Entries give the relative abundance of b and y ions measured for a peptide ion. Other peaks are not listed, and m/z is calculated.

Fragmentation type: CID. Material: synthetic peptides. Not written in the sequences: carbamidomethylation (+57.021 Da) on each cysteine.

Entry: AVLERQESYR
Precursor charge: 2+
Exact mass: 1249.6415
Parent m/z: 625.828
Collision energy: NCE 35
mass;Abundance;assignment
175.119;2;y1
284.197;5;b3
285.174;1;b5^2
338.182;7;y2
413.239;2;b4
419.712;100;y6^2
425.214;89;y3
484.233;4;y7^2
540.775;11;y8^2
554.257;15;y4
569.341;24;b5
590.309;7;y9^2
682.315;36;y5
697.399;11;b6
826.442;90;b7
838.417;1;y6
913.474;25;b8
967.459;1;y7
1076.537;44;b9

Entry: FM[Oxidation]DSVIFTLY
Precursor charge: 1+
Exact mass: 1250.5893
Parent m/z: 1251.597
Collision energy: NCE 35
mass;Abundance;assignment
410.138;11;b3
497.170;3;b4
596.238;7;b5
656.365;10;y5
709.323;22;b6
842.466;3;y7
856.391;29;b7
957.439;33;b8
1070.523;100;b9

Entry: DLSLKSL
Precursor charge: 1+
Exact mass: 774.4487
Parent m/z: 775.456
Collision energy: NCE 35
mass;Abundance;assignment
229.118;5;b2
316.150;26;b3
347.229;27;y3
429.234;30;b4
460.313;14;y4
547.345;18;y5
557.329;29;b5
644.361;100;b6
660.429;34;y6

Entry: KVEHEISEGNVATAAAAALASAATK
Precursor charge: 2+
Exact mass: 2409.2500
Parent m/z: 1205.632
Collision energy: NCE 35
mass;Abundance;assignment
390.235;3;y4
477.267;14;y5
494.272;12;b4
548.304;17;y6
559.314;2;y13^2
594.833;2;y14^2
623.315;15;b5
644.367;2;y15^2
647.325;10;b12^2
661.388;18;y7
697.849;2;b13^2
701.388;2;y16^2
729.899;1;y17^2
732.425;17;y8
733.368;7;b14^2
736.399;31;b6
768.886;6;b15^2
803.462;23;y9
804.405;13;b16^2
823.431;11;b7
837.936;4;y19^2
839.923;10;b17^2
874.499;23;y10
875.442;26;b18^2
894.479;2;y20^2
931.984;10;b19^2
945.536;28;y11
952.473;35;b8
959.000;7;y21^2
967.503;18;b20^2
1009.495;10;b9
1011.019;10;b21^2
1016.573;23;y12
1027.529;29;y22^2
1046.537;19;b22^2
1082.056;10;b23^2
1092.051;9;y23^2
1117.621;36;y13
1123.538;25;b10
1132.579;24;b24^2
1141.585;12;y24^2
1188.658;100;y14
1222.606;35;b11
1287.727;17;y15
1293.643;29;b12
1394.691;17;b13
1401.770;13;y16
1458.791;51;y17
1465.728;18;b14
1536.765;21;b15
1587.834;15;y18
1607.802;19;b16
1674.866;50;y19
1678.839;19;b17
1749.877;15;b18
1787.950;25;y20
1862.961;14;b19
1916.992;11;y21
1933.998;12;b20

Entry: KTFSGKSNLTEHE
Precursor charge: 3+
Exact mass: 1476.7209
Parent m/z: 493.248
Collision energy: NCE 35
mass;Abundance;assignment
148.060;1;y1
285.119;5;y2
414.162;2;y3
464.250;1;b4
482.267;14;b9^2
507.746;2;y9^2
515.210;8;y4
551.262;11;y10^2
597.312;3;b11^2
624.796;37;y11^2
628.294;3;y5
649.367;4;b6
665.841;24;b12^2
675.320;100;y12^2
742.337;2;y6
829.369;4;y7
1101.517;1;y10

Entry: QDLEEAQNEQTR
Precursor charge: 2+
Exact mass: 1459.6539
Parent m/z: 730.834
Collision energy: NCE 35
mass;Abundance;assignment
244.093;6;b2
276.167;13;y2
357.177;12;b3
404.225;28;y3
423.707;3;y7^2
486.219;15;b4
488.228;2;y8^2
533.268;32;y4
552.749;7;y9^2
609.291;12;y10^2
615.262;18;b5
647.311;83;y5
666.805;5;y11^2
686.299;15;b6
775.369;74;y6
814.358;16;b7
846.406;100;y7
928.401;7;b8
975.449;74;y8
1057.443;8;b9
1104.492;32;y9
1185.502;6;b10
1217.576;18;y10
1286.550;6;b11
1332.603;1;y11

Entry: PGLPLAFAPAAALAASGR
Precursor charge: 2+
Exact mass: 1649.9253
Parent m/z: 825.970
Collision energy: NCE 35
mass;Abundance;assignment
268.166;3;b3
319.172;2;y3
365.218;2;b4
390.210;3;y4
461.247;3;y5
478.302;7;b5
549.340;22;b6
574.331;3;y6
645.368;6;y7
692.391;56;y15^2
696.408;20;b7
716.405;3;y8
748.933;10;y16^2
767.445;35;b8
787.442;2;y9
884.495;100;y10
935.535;1;b10
955.532;45;y11
1006.572;3;b11
1077.609;2;b12
1102.600;58;y12
1173.637;23;y13
1190.693;2;b13
1261.730;2;b14
1286.722;3;y14
1332.767;2;b15
1383.774;20;y15

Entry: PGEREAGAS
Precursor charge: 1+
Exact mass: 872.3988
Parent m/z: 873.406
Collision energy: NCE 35
mass;Abundance;assignment
284.124;10;b3
440.225;26;b4
569.268;19;b5
590.289;94;y6
640.305;16;b6
697.326;15;b7
719.332;8;y7
768.363;100;b8
776.353;15;y8

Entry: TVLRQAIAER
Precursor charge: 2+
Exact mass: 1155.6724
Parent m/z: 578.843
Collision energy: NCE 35
mass;Abundance;assignment
175.119;22;y1
201.123;10;b2
299.687;1;b5^2
304.162;4;y2
314.207;3;b3
335.206;2;b6^2
375.199;16;y3
391.748;2;b7^2
422.243;5;y7^2
427.266;2;b8^2
470.309;32;b4
478.785;10;y8^2
488.283;14;y4
491.788;3;b9^2
528.320;7;y9^2
559.320;24;y5
598.367;5;b5
669.404;21;b6
687.378;47;y6
782.488;44;b7
843.480;1;y7
853.525;35;b8
956.564;3;y8
982.568;100;b9

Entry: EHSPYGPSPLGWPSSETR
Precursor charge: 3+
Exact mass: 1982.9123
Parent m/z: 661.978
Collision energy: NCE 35
mass;Abundance;assignment
276.167;3;y2
338.667;23;y6^2
354.141;1;b3
405.209;2;y3
428.185;2;b8^2
431.706;8;y7^2
460.217;2;y8^2
476.712;3;b9^2
492.241;3;y4
533.254;20;b10^2
561.764;9;b11^2
565.285;45;y10^2
579.273;7;y5
614.257;5;b5
654.804;65;b12^2
671.278;2;b6
676.326;100;y6
685.839;5;y13^2
703.330;4;b13^2
746.846;2;b14^2
815.897;1;y15^2
855.363;22;b8
859.413;3;y16^2
862.405;15;y7
905.408;2;b17^2
919.427;20;y8
1032.511;2;y9
1065.500;6;b10
1122.521;6;b11
1129.564;4;y10
1308.601;8;b12

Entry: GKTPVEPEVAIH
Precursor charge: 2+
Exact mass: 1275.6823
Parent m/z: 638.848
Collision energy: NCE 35
mass;Abundance;assignment
186.124;5;b2
269.161;9;y2
287.171;14;b3
340.198;3;y3
384.224;1;b4
439.266;3;y4
447.240;2;y8^2
483.293;2;b5
495.766;18;y9^2
546.290;55;y10^2
561.314;2;b11^2
568.309;2;y5
610.338;3;y11^2
612.335;11;b6
665.362;28;y6
794.404;10;y7
838.430;2;b8
893.473;5;y8
937.499;4;b9
990.525;100;y9
1008.536;4;b10
1091.573;21;y10
1121.620;21;b11

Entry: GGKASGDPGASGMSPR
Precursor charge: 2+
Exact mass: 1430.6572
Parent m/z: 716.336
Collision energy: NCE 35
mass;Abundance;assignment
314.182;4;b4
401.214;3;b5
430.208;1;y9^2
458.236;2;b6
537.238;2;b13^2
547.266;3;y5
573.263;62;b7
595.267;2;y13^2
629.280;1;b15^2
634.298;4;y6
659.314;4;y14^2
670.315;2;b8
687.825;2;y15^2
705.335;5;y7
762.356;1;y8
798.374;2;b10
859.409;100;y9
885.406;1;b11
974.436;4;y10
1031.458;8;y11
1073.468;2;b13
1118.490;11;y12
1189.527;9;y13